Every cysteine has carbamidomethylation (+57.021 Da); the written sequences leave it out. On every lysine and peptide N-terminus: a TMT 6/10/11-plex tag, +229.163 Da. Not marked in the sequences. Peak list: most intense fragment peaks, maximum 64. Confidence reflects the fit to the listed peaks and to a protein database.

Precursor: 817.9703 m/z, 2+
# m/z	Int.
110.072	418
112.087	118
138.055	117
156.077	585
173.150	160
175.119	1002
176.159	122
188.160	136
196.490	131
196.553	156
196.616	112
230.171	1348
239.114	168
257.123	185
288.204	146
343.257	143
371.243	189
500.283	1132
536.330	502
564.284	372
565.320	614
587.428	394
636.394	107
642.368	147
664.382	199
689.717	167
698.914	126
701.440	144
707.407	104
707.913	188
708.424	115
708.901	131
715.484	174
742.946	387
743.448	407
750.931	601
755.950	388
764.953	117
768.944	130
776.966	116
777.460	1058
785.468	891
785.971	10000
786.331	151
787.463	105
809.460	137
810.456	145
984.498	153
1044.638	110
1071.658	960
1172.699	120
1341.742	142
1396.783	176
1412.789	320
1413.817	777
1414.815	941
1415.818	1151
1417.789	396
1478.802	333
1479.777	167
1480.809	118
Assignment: KQLQDEM[Oxidation]LR
Probability: 0.90
Close rivals: n/a
Formula: C64[13C]8H125N17[15N]2O21S
Matched intensity: 54%
Backbone bonds with an ion: 5 of 8
From protein: Prelamin-A/C (LMNA, P02545)
Residues whose order the peaks leave open: L3-D5, E6-M7
Peak annotations: 175.119 [y1] | 288.204 [y2] | 564.284 [y4] | 587.428 [b1] | 715.484 [b2] | 1071.658 [b5] | 536.330 [b5^2] | 371.243 [y3-CH4SO] | 500.283 [y4-CH4SO] | 785.971 [precursor-CH4SO^2] | 809.460 [precursor-NH3^2] | 112.087 [R-NH3 immonium] | 230.171 [whole tag]

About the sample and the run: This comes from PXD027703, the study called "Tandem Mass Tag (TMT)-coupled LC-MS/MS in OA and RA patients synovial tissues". The specimen is from Homo sapiens. Enzymatic digestion was performed using trypsin. Fragmentation was carried out by HCD, with Q Exactive as the instrument.